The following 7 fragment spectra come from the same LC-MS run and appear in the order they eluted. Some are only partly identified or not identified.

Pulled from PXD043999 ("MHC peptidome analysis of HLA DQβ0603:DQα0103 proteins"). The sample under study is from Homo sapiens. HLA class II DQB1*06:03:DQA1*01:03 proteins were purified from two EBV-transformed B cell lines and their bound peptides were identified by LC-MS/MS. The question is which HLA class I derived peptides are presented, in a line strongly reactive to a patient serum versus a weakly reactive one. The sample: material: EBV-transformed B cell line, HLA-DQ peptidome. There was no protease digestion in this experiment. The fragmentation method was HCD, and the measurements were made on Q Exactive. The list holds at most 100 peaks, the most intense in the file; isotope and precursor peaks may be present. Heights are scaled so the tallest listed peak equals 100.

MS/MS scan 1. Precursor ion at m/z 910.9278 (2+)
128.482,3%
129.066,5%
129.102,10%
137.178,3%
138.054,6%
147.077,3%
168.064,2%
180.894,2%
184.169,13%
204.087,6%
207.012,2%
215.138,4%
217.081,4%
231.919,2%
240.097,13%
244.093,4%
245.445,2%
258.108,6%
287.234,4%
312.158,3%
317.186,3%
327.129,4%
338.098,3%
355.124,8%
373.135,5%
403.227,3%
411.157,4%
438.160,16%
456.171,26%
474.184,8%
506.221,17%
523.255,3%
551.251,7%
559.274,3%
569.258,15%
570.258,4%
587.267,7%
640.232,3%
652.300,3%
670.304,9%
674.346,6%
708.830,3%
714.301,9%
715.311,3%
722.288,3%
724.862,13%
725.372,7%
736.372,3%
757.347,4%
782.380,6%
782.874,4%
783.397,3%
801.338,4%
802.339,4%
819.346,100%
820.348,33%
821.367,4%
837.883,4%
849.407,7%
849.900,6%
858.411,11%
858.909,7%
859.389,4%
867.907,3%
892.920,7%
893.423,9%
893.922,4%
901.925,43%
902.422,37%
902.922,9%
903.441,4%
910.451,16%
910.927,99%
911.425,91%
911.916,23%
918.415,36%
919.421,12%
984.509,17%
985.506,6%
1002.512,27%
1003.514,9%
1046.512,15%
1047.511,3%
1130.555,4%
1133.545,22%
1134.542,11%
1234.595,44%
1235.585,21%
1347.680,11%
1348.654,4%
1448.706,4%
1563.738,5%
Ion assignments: y(4) (506.221); y(6) (722.288); y(7) (819.346); y(8) (918.415); y(9) (1046.512); y(10) (1133.545); y(11) (1234.595); y(12) (1347.680); y(12)^2+ (674.346); y(13) (1448.706); y(13)^2+ (724.862); y(14) (1563.738); y(14)^2+ (782.380); b(2) (258.108); b(3) (373.135); b(4) (474.184); b(5) (587.267); b(8) (903.441); b(9) (1002.512); b(13)^2+ (736.372); b(15)^2+ (858.411); y(7)-18 (801.338); y(15)-17^2+ (837.883); b(2)-18 (240.097); b(3)-18 (355.124); b(4)-18 (456.171); b(5)-18 (569.258); b(6)-18 (670.304); b(7)-18 (757.347); b(9)-18 (984.509); b(15)-18^2+ (849.407); a(5) (559.274); prec-18^2+ (901.925); prec^2+ (910.927); int TI (215.138); int DT (217.081); int QD (244.093); int PTDRED (714.301); b(5)-18 isotope (570.258); y(7)-18 isotope (802.339); y(7) isotope (820.348); b(15)^2+ isotope (858.909); prec-18^2+ isotope (902.422); prec-18^2+ 2nd isotope (902.922); prec^2+ isotope (911.425); y(8) isotope (919.421); b(9)-18 isotope (985.506); b(9) isotope (1003.514); y(9) isotope (1047.511); y(10) isotope (1134.542)
Likeliest peptide: EQDTITSKVPTDREDS
Match confidence: near certain
Mods: none
Calculated mass: 1819.8436 Da
Share of listed intensity explained: 78%
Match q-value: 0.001
Precursor neutral mass: 1819.841 Da

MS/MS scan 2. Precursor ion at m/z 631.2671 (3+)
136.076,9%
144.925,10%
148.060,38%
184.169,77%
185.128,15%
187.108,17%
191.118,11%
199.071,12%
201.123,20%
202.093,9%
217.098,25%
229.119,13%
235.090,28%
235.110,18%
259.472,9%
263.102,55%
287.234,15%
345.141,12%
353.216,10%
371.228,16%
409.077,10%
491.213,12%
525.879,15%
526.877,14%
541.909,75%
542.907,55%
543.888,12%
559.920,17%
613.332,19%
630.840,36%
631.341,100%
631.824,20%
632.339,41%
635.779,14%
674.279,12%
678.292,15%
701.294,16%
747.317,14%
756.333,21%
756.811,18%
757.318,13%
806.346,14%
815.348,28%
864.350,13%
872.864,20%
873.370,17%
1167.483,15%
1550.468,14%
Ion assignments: y(1) (148.060); y(2) (235.090); y(6) (674.279); y(11)^2+ (635.779); y(12)^2+ (701.294); y(14)^2+ (815.348); b(2) (263.102); b(4) (491.213); b(11)^2+ (678.292); b(15)^2+ (872.864); y(3)-18 (345.141); y(14)-18^2+ (806.346); b(13)-17^2+ (756.811); b(15)-17^2+ (864.350); a(2) (235.110); int VE-28 (201.123); int VE (229.119); b(13)-17^2+ isotope (757.318); b(15)^2+ isotope (873.370)
Likeliest peptide: FDVEMHTSRDHSSQSE
Match confidence: very likely
Mods: none
Calculated mass: 1890.7803 Da
Share of listed intensity explained: 34%
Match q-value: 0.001
Precursor neutral mass: 1890.779 Da

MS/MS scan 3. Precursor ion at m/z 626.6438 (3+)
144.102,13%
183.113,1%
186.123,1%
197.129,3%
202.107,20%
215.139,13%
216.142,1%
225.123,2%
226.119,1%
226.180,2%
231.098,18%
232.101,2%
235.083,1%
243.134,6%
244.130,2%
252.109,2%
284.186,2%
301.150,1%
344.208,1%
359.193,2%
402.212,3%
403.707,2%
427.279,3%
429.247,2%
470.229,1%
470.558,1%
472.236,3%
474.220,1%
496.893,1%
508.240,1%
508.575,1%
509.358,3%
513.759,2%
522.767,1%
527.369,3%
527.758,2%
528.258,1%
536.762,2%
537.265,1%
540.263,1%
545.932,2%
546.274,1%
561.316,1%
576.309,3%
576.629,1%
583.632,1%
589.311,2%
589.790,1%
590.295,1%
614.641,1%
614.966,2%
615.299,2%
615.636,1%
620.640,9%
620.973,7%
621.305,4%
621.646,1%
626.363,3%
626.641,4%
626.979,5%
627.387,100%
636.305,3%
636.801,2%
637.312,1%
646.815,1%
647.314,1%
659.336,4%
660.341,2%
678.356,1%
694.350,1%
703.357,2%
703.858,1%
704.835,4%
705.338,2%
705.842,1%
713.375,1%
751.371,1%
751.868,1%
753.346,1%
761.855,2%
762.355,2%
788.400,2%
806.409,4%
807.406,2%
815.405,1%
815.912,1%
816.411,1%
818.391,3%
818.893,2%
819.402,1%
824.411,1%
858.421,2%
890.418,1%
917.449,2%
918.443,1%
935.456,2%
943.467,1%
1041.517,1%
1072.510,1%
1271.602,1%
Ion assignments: y(2) (231.098); y(3) (359.193); y(4) (474.220); y(6) (659.336); y(8) (943.467); y(8)^2+ (472.236); y(11) (1271.602); y(11)^2+ (636.305); y(12)^2+ (704.835); y(13)^2+ (761.855); y(13)^3+ (508.240); y(14)^2+ (818.391); y(14)^3+ (545.932); y(15)^3+ (583.632); b(2) (243.134); b(6) (678.356); b(7) (806.409); b(7)^2+ (403.707); b(8) (935.456); b(9) (1072.510); b(9)^2+ (536.762); b(14)^2+ (824.411); y(13)-17^2+ (753.346); b(2)-18 (225.123); b(5)-18 (589.311); b(7)-18 (788.400); b(8)-18 (917.449); b(9)-18^2+ (527.758); b(12)-17^2+ (694.350); b(13)-18^2+ (751.371); b(14)-18^2+ (815.405); a(2) (215.139); prec-18^3+ (620.640); prec^3+ (626.641); int GK (186.123); int KD (244.130); int NH (252.109); int GKD (301.150); int GKDK (429.247); a(2) isotope (216.142); y(2) isotope (232.101); y(13)^3+ isotope (508.575); b(9)-18^2+ isotope (528.258); b(9)^2+ isotope (537.265); prec-18^3+ isotope (620.973); prec-18^3+ 2nd isotope (621.305); prec-18^3+ 3rd isotope (621.646); prec^3+ isotope (626.979); y(11)^2+ isotope (636.801); y(6) isotope (660.341); y(12)^2+ isotope (705.338); y(12)^2+ 2nd isotope (705.842); b(13)-18^2+ isotope (751.868); y(13)^2+ isotope (762.355); b(7) isotope (807.406); b(14)-18^2+ isotope (815.912); b(14)-18^2+ 2nd isotope (816.411); y(14)^2+ isotope (818.893)
Likeliest peptide: ELLNHAQEHFGKDKPD
Match confidence: near certain
Mods: none
Calculated mass: 1876.9068 Da
Share of listed intensity explained: 44%
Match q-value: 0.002
Precursor neutral mass: 1876.910 Da

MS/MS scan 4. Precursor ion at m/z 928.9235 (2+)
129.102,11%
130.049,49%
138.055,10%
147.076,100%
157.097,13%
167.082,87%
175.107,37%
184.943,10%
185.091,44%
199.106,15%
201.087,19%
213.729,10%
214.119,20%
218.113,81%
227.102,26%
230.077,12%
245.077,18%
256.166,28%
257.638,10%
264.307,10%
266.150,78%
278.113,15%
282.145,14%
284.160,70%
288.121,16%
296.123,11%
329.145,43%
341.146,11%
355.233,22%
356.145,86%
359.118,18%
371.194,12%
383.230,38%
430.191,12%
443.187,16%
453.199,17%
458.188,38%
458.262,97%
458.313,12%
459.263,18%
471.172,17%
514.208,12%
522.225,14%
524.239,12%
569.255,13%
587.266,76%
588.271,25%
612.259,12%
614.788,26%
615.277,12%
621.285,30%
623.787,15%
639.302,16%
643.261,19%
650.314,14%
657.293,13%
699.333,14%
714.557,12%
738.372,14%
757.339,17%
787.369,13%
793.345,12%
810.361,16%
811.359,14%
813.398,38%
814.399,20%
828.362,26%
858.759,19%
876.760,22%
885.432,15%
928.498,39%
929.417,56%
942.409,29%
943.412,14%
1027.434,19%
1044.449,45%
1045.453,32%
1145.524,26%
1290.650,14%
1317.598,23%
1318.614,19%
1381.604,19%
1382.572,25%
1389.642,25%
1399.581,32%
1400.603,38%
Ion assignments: y(2) (175.107); y(5) (458.262); y(8) (813.398); b(2) (214.119); b(3) (329.145); b(4) (458.188); b(7) (757.339); b(8) (828.362); b(10) (1044.449); b(13) (1399.581); y(2)-18 (157.097); y(3)-18 (256.166); b(8)-18 (810.361); b(10)-17 (1027.434); b(13)-17 (1382.572); a(4) (430.191); int PSV-18 (266.150); int PSV (284.160); int ATD (288.121); int PEE (356.145); int NDE (359.118); int PTTA (371.194); int PSVV (383.230); int PEEP (453.199); int DPEE (471.172); int PTTATD (587.266); int PEEPSV (639.302); y(5) isotope (459.263); int PTTATD isotope (588.271); b(8)-18 isotope (811.359); y(8) isotope (814.399); b(10) isotope (1045.453)
Likeliest peptide: VNDEPTTATDPEEPSVVG
Match confidence: very likely
Mods: none
Calculated mass: 1855.8323 Da
Share of listed intensity explained: 46%
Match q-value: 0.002
Precursor neutral mass: 1855.832 Da

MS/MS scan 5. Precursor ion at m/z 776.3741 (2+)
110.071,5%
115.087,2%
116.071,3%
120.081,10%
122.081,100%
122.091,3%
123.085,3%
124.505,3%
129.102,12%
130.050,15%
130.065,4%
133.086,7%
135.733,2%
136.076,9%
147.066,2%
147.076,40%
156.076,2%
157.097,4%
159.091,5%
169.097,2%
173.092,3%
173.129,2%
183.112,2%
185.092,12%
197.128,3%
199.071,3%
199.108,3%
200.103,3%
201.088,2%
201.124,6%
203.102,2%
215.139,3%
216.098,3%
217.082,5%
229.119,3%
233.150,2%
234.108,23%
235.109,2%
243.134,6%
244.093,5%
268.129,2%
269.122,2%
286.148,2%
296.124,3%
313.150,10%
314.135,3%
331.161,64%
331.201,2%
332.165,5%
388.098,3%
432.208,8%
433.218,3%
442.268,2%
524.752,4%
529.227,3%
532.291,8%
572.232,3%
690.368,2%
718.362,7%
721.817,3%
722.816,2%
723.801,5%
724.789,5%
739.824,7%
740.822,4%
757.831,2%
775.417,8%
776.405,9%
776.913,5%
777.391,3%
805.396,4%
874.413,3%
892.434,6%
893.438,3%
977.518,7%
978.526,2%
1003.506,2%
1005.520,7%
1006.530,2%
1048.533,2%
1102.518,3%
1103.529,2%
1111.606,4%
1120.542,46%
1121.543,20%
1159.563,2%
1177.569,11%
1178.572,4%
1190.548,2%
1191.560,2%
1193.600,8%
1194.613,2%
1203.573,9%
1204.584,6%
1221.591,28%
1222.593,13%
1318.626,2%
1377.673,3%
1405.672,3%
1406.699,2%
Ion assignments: y(1) (147.076); y(2) (234.108); y(3) (331.161); y(4) (432.208); b(2) (286.148); b(3) (433.218); b(4) (532.291); b(5) (718.362); b(6) (805.396); b(7) (892.434); b(8) (1005.520); b(9) (1120.542); b(10) (1221.591); b(11) (1318.626); b(12) (1405.672); y(1)-17 (130.050); y(2)-18 (216.098); y(2)-17 (217.082); y(3)-18 (313.150); y(3)-17 (314.135); y(5)-18 (529.227); b(2)-17 (269.122); b(7)-18 (874.413); b(9)-18 (1102.518); b(10)-18 (1203.573); a(5) (690.368); a(8) (977.518); a(10) (1193.600); a(12) (1377.673); int PS-28 (157.097); int SL-28 (173.129); int SL-18 (183.112); int PS (185.092); int TP (199.108); int SL (201.124); int LD (229.119); immonium F (120.081); immonium W (159.091); y(3) isotope (332.165); b(7) isotope (893.438); a(8) isotope (978.526); b(8) isotope (1006.530); b(9)-18 isotope (1103.529); b(9) isotope (1121.543); a(10) isotope (1194.613); b(10)-18 isotope (1204.584); b(10) isotope (1222.593)
Likeliest peptide: ERFVWSSLDTPSQ
Match confidence: near certain
Mods: none
Calculated mass: 1550.7365 Da
Share of listed intensity explained: 59%
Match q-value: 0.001
Precursor neutral mass: 1550.734 Da

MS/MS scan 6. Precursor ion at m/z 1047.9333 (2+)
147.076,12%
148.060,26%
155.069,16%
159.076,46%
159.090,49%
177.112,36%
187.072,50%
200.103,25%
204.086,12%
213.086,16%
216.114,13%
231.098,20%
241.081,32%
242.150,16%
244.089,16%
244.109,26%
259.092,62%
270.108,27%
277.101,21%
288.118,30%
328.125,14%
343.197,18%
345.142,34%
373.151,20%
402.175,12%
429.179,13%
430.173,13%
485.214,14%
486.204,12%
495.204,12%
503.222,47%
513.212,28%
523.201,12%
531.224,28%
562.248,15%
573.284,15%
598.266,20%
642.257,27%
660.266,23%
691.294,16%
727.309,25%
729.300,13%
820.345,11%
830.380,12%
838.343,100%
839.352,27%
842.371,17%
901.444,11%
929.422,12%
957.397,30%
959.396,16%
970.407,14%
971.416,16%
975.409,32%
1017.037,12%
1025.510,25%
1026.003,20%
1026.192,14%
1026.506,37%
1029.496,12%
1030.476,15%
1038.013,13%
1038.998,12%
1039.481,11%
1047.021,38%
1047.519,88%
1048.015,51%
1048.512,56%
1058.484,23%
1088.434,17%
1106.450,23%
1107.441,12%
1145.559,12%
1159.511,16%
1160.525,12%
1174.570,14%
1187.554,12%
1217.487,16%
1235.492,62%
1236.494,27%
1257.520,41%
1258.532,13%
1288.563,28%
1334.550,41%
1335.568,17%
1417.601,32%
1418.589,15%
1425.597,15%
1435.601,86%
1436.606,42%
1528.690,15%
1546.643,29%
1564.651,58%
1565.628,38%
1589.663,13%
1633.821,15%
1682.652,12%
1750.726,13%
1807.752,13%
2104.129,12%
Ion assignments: y(1) (148.060); y(2) (277.101); y(7) (838.343); y(8) (975.409); y(9) (1106.450); y(10) (1235.492); y(11) (1334.550); y(12) (1435.601); y(13) (1564.651); y(14) (1750.726); y(15) (1807.752); b(2) (159.076); b(3) (288.118); b(4) (345.142); b(5) (531.224); b(6) (660.266); b(11) (1257.520); b(13) (1425.597); y(2)-18 (259.092); y(7)-18 (820.345); y(8)-18 (957.397); y(9)-18 (1088.434); y(10)-18 (1217.487); y(12)-18 (1417.601); y(13)-18 (1546.643); b(3)-18 (270.108); b(5)-18 (513.212); b(6)-18 (642.257); b(8)-18 (842.371); b(9)-18 (971.416); a(5) (503.222); int GE (187.072); int ET-18 (213.086); int GW-28 (216.114); int ET (231.098); int GW (244.109); int EGW (373.151); int GEGW (430.173); int EMHP (495.204); int YTEE (523.201); int PAYTE (562.248); int PAYTEE (691.294); immonium W (159.090); y(7) isotope (839.352); y(10) isotope (1236.494); b(11) isotope (1258.532); y(12) isotope (1436.606)
Likeliest peptide: TGEGWETVEMHPAYTEEE
Match confidence: near certain
Mods: none
Calculated mass: 2093.8524 Da
Share of listed intensity explained: 57%
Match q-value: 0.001
Precursor neutral mass: 2093.852 Da

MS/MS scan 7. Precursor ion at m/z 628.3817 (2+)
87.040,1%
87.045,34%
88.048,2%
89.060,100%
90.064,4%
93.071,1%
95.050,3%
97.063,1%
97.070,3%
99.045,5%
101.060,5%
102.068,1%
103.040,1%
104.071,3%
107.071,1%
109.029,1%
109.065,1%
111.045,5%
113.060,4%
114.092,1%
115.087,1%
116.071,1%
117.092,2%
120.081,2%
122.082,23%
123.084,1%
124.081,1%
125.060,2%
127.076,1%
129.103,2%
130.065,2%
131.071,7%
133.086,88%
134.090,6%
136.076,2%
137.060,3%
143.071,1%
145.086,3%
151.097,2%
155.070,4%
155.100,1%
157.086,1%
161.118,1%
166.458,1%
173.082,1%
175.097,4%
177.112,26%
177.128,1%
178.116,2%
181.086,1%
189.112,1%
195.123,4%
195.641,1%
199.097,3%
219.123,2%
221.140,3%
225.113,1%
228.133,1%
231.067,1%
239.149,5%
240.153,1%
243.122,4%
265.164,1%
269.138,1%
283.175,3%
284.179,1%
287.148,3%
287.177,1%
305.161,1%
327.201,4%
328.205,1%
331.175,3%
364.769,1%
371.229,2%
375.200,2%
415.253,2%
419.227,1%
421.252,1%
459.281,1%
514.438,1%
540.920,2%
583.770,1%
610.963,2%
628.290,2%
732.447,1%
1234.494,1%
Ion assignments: no assignments
Likeliest peptide: none found
Precursor neutral mass: 1254.749 Da